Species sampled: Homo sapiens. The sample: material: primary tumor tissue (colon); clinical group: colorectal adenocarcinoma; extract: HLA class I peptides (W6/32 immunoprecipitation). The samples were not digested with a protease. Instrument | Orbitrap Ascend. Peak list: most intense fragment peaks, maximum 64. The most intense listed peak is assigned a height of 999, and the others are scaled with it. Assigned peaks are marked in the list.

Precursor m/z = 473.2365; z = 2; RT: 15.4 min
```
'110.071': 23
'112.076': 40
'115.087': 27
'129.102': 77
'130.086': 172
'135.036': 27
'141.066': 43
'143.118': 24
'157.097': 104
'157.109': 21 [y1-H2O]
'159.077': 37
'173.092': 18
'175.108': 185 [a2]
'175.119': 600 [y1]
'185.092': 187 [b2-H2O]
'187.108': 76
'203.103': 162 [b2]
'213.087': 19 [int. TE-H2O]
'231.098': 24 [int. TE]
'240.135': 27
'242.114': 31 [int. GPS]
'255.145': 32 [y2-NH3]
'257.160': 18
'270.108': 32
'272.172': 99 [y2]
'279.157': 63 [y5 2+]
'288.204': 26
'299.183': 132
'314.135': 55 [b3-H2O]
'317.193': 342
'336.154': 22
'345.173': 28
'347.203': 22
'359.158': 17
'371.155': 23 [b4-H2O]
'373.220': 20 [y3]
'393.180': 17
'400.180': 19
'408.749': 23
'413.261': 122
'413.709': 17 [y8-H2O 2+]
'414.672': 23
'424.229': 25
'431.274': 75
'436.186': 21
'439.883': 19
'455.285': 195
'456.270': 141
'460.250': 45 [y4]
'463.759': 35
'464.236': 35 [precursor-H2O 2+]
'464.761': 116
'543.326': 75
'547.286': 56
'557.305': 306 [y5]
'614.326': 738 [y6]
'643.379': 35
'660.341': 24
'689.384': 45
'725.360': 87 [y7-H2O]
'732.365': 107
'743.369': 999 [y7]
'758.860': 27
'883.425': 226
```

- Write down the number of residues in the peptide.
  Its length is 9 residues.

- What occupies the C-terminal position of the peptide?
  Arginine, symbol R.

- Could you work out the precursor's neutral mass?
  A neutral mass of 944.458 Da follows from (m/z − 1.00728) × 2.

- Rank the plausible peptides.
  TTEGPSTPR [confident, 99%]

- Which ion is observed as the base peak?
  Assignment for m/z 743.369: y7, i.e. the last 7 residues (EGPSTPR), charge 1+.

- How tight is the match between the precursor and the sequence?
  Compared with the calculated m/z (473.2354), the error amounts to +2.2 ppm.